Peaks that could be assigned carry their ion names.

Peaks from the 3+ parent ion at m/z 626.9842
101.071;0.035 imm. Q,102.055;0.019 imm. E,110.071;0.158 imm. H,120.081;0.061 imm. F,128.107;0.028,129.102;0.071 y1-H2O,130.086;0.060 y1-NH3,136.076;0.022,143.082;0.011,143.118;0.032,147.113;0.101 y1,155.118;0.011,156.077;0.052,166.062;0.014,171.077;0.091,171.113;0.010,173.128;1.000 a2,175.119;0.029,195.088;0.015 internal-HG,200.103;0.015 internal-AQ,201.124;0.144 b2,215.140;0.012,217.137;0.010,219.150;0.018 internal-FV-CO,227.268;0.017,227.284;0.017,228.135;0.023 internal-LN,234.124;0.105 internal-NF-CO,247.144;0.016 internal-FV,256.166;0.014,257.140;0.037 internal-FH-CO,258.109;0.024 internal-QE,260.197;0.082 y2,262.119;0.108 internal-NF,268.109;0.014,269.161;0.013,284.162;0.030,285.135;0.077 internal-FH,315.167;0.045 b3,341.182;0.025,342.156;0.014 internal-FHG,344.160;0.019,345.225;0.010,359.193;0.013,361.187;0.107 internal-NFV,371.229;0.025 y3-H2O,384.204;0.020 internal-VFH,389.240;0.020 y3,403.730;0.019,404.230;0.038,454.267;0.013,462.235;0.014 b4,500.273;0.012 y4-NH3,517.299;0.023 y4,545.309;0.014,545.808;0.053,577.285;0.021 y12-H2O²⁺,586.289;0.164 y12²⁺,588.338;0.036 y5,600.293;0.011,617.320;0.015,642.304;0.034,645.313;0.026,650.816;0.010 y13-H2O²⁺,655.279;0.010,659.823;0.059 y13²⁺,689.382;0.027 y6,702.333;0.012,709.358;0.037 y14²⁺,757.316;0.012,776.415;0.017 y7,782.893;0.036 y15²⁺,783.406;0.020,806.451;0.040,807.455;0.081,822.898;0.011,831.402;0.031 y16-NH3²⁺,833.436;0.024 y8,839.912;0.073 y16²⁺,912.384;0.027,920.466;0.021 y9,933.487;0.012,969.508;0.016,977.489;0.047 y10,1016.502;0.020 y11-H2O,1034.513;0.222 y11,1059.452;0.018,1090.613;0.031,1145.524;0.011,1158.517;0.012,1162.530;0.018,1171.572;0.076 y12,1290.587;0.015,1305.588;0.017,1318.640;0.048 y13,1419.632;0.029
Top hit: SLNFVFHGGSGSTAQEIK
Estimated confidence: 0.99
Runners-up: none in contention
Mods: none
Molecular formula: C83H127N23O27
Calculated monoisotopic mass: 1877.9272 Da
Error: +1.9 ppm
Bond coverage: 16 of 17
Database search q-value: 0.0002
Peptide ends: one end was not made by the enzyme
Residues the ladder does not order: S1-L2

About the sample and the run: The proteins underwent trypsin digestion. Frag. method: HCD.